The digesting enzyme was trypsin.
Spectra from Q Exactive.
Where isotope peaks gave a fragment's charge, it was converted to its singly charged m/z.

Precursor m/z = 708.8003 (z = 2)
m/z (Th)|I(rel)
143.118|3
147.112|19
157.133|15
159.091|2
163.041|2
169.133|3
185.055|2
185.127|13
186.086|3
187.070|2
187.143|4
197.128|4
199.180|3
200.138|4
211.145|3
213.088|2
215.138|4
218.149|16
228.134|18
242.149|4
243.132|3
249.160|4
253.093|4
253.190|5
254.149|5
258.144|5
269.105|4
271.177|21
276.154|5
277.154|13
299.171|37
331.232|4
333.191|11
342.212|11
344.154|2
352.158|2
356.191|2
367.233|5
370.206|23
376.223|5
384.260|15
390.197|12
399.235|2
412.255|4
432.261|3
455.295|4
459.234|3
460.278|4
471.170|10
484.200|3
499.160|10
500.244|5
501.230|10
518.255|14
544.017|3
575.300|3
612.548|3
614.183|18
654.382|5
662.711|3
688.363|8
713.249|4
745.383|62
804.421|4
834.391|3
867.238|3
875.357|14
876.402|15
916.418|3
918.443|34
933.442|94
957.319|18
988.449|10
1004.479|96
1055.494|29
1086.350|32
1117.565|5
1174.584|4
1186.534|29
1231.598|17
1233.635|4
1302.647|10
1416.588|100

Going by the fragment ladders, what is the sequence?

Taking the precursor at m/z 708.8003 with its charge of 2+, we get a neutral mass of 1415.586 Da.

The y ions, taken from the C-terminus, build up from water plus a proton (19.018):
y1 147.112: +128.094 = K
y2 218.149: +71.037 = A
y3 331.232: +113.083 = L/I
y4 460.278: +129.046 = E
y5 575.300: +115.022 = D
y ion 918.443: +343.143 = a gap that this step does not resolve
y ion 1055.494: +137.051 = H
y ion 1186.534: +131.040 = M
From the last y ion up to MH+: 230.06 = possibly D + D

b ions, from the N-terminus, starting at a proton (1.007):
b ion 499.160: +498.153 = a gap that this step does not resolve
b ion 614.183: +115.023 = D
b ion 713.249: +99.066 = V
b ion 957.319: +244.070 = a gap (could be D + E, or M(+15.99) + P, in either order)
b ion 1086.350: +129.031 = E
Going from the last b ion to the whole peptide (MH+ minus water): 312.23 = a gap that this step does not resolve

Across the two ladders, b 713.249 to the complement of y 575.300: 129.05 = E

So far the sequence reads <230.06>MHDVEDELAK, with masses in place of the unread parts. Mass does not tell L from I, so L stands for either.

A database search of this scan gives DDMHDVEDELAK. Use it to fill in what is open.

230.06 = DD (calculated 230.054)
Calculated mass 1415.587 Da; observed 1415.586 Da.

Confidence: 99%
Fragment annotation: {"147.112": "y1", "200.138": "y2-H2O", "218.149": "y2", "331.232": "y3", "352.158": "internal HDV", "460.278": "y4", "499.160": "b4", "575.300": "y5", "614.183": "b5", "713.249": "b6", "918.443": "y8", "957.319": "b8", "1055.494": "y9", "1086.350": "b9", "1186.534": "y10", "1416.588": "prec"}